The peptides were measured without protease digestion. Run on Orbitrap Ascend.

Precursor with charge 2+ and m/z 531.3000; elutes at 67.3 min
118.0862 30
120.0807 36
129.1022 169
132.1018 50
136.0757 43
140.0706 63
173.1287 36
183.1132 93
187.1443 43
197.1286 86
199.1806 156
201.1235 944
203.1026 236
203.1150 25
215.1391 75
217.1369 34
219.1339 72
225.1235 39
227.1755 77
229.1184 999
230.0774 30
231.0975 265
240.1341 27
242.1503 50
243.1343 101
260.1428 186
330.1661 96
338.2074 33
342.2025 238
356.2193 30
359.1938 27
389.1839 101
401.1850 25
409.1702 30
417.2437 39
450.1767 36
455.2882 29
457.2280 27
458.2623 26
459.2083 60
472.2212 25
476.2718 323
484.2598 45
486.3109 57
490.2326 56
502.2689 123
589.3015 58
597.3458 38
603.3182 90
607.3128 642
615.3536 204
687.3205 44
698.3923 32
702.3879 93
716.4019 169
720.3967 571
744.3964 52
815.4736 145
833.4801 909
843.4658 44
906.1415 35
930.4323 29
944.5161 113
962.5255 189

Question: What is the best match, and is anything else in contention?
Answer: VEIIMKETV
ID confidence: secure

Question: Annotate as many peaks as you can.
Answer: 118.0862 = y1; 199.1806 = internal II-CO; 201.1235 = a2; 203.1026 = internal ET-CO; 215.1391 = internal EI-CO; 219.1339 = y2; 225.1235 = internal EI-H2O; 227.1755 = internal II; 229.1184 = b2; 231.0975 = internal ET; 243.1343 = internal EI; 260.1428 = internal MK; 330.1661 = y3-H2O; 338.2074 = internal EII-H2O; 342.2025 = b3; 356.2193 = internal EII; 359.1938 = internal KET; 389.1839 = internal MKE; 417.2437 = y7²⁺; 455.2882 = b4; 458.2623 = y4-H2O; 476.2718 = y4; 486.3109 = internal IIMK; 490.2326 = internal MKET; 502.2689 = internal IMKE; 589.3015 = y5-H2O; 607.3128 = y5; 702.3879 = y6-H2O; 720.3967 = y6; 815.4736 = y7-H2O; 833.4801 = y7; 843.4658 = b7; 944.5161 = b8; 962.5255 = y8

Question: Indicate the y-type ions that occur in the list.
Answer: y1, y2, y4, y5, y6, y7 and y8.

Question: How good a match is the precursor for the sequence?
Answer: Using the theoretical m/z of 531.2992, one obtains an error of +1.5 ppm.

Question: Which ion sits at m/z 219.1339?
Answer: What appears at m/z 219.1339 is y2, namely the last 2 residues (TV), charge 1+.

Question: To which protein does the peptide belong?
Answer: GDH/6PGL endoplasmic bifunctional protein (H6PD, O95479), residues 237 to 245.